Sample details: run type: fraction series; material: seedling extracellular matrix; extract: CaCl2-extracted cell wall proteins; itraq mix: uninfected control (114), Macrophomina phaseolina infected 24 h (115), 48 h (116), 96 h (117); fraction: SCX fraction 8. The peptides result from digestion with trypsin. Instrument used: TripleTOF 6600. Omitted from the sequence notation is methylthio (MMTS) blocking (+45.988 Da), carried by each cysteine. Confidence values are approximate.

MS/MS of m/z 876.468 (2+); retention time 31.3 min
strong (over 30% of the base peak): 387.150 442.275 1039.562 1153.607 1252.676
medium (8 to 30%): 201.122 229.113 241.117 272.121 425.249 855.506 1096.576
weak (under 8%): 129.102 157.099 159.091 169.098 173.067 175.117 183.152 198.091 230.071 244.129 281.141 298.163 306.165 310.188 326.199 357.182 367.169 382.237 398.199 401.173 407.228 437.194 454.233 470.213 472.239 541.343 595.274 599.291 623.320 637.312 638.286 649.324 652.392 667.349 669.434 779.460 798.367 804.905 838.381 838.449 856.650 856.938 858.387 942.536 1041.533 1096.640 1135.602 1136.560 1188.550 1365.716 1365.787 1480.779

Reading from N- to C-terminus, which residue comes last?
The residue is arginine (R).

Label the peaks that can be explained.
[(175.117, "y1 +R"), (442.275, "y4 +PLG"), (541.343, "y5 +V"), (1039.562, "y9"), (1096.576, "y10 +G"), (1153.607, "y11 +G"), (1252.676, "y12 +V"), (1365.787, "y13 +L"), (1480.779, "y14 +D"), (272.121, "b3 +DGV"), (387.150, "b4 +D"), (599.291, "b6 +LV"), (425.249, "y4-NH3"), (838.449, "y7-NH3"), (1135.602, "y11-H2O"), (1136.560, "y11-NH3"), (244.129, "a3"), (129.102, "internal-GV-CO"), (157.099, "internal-GV"), (201.122, "internal-DL-CO"), (229.113, "internal-DL"), (159.091, "immonium W")]

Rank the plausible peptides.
{"DGVDLVGGPSWQVPLGR": "90%"}

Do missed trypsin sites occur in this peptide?
It has none.

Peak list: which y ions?
y1, y4, y5, y9, y10, y11, y12, y13 and y14.

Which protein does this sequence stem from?
Peroxidase (COLO4_33603, A0A1R3GSD2), residues 133 to 149.